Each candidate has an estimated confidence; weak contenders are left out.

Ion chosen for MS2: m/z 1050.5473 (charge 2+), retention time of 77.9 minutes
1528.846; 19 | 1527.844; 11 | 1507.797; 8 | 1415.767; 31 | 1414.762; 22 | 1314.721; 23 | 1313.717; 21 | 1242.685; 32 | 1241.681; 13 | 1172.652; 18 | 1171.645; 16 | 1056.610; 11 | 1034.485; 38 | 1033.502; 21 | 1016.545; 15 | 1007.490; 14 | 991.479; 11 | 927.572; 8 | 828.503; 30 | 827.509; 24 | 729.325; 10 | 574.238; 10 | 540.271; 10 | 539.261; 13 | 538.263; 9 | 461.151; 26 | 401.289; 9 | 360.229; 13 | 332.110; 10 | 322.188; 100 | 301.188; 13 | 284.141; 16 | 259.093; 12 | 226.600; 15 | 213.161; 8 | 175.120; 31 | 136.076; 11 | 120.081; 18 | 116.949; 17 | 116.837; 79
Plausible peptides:
1. SDEEILTAADEVPTIDLLR (confidence 0.90)
Modifications: none
Chemical formula: C90H150N22O35
Calculated monoisotopic mass: 2099.0634 Da
Annotation:
1528.846; 19 [?] | 1527.844; 11 [?] | 1507.797; 8 [?] | 1415.767; 31 [?] | 1414.762; 22 [?] | 1314.721; 23 [?] | 1313.717; 21 [?] | 1242.685; 32 [?] | 1241.681; 13 [y11] | 1172.652; 18 [?] | 1171.645; 16 [?] | 1056.610; 11 [?] | 1034.485; 38 [?] | 1033.502; 21 [?] | 1016.545; 15 [?] | 1007.490; 14 [?] | 991.479; 11 [?] | 927.572; 8 [?] | 828.503; 30 [?] | 827.509; 24 [y7] | 729.325; 10 [?] | 574.238; 10 [b5] | 540.271; 10 [?] | 539.261; 13 [?] | 538.263; 9 [?] | 461.151; 26 [b4] | 401.289; 9 [y3] | 360.229; 13 [?] | 332.110; 10 [b3] | 322.188; 100 [?] | 301.188; 13 [?] | 284.141; 16 [?] | 259.093; 12 [?] | 226.600; 15 [?] | 213.161; 8 [?] | 175.120; 31 [y1] | 136.076; 11 [?] | 120.081; 18 [?] | 116.949; 17 [?] | 116.837; 79 [?]

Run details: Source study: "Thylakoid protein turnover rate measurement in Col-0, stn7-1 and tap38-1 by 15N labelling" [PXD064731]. The sample comes from Arabidopsis thaliana. Recorded for this sample: strain: Col-0; genotype: wild type; treatment: 15N metabolic labelling. Digest: trypsin. Acquired on Orbitrap Exploris 240 with HCD.